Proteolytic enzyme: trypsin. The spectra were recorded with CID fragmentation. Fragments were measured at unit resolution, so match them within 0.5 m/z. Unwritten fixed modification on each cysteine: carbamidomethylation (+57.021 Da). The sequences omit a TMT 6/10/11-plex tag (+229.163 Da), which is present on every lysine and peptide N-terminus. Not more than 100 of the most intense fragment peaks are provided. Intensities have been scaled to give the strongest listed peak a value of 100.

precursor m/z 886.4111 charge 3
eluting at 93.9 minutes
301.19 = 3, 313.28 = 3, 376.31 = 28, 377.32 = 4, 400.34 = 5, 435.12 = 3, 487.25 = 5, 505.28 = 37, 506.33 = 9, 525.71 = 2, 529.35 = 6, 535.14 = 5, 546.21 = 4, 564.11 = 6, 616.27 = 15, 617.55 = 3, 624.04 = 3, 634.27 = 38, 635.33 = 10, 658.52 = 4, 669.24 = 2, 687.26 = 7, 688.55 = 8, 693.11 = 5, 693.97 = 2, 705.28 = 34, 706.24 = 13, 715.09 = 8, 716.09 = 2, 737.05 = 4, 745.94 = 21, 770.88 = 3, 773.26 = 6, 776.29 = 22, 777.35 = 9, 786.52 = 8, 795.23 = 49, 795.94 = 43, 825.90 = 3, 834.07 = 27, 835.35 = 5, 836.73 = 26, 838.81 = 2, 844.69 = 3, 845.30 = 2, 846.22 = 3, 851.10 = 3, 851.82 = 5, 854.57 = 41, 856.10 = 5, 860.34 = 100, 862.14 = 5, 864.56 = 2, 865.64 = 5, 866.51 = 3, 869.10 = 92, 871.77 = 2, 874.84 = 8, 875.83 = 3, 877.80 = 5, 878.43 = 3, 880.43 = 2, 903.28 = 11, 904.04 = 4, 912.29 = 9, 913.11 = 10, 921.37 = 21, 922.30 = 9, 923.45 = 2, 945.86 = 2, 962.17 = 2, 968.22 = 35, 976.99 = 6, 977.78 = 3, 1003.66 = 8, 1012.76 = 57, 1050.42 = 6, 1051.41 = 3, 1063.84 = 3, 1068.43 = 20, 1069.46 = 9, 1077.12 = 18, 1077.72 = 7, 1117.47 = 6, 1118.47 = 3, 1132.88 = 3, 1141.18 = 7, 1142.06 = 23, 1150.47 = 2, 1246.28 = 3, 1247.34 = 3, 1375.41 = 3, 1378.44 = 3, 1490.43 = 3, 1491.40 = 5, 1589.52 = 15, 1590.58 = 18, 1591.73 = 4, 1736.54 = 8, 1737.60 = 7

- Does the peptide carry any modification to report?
  No, none.

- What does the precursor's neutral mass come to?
  Neutral mass = 3 × (m/z − 1.00728) = 2656.211 Da.

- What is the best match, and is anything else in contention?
  AVESCPDEEEDVFSEAEEK (confident)

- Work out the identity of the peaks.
  376.31 -> y1 +K; 505.28 -> y2 +E; 634.27 -> y3 +E; 705.28 -> y4 +A; 921.37 -> y6 +SE; 1068.43 -> y7 +F; 770.88 -> y11++; 835.35 -> y12++ +E; 301.19 -> b1 +A; 529.35 -> b3 +VE; 616.27 -> b4 +S; 776.29 -> b5 +C; 1117.47 -> b8 +PDE; 1375.41 -> b10 +EE; 688.55 -> b10++; 1490.43 -> b11 +D; 745.94 -> b11++; 1589.52 -> b12 +V; 795.23 -> b12++; 869.10 -> b13++ +F; 912.29 -> b14++ +S; 976.99 -> b15++ +E; 1012.76 -> b16++ +A; 1077.12 -> b17++ +E; 487.25 -> y2-H2O; 687.26 -> y4-H2O; 1050.42 -> y7-H2O; 1150.47 -> y8-NH3; 786.52 -> b12-H2O++; 860.34 -> b13-H2O++ or b13-NH3++; 903.28 -> b14-H2O++ or y6-H2O; 377.32 -> y1 isotope; 506.33 -> y2 isotope; 635.33 -> y3 isotope; 777.35 -> b5 isotope; 922.30 -> y6 isotope; 1069.46 -> y7 isotope; 1118.47 -> b8 isotope; 1590.58 -> b12 isotope

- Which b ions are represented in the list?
  b1, b3, b4, b5, b8, b10, b11, b12, b13, b14, b15, b16 and b17.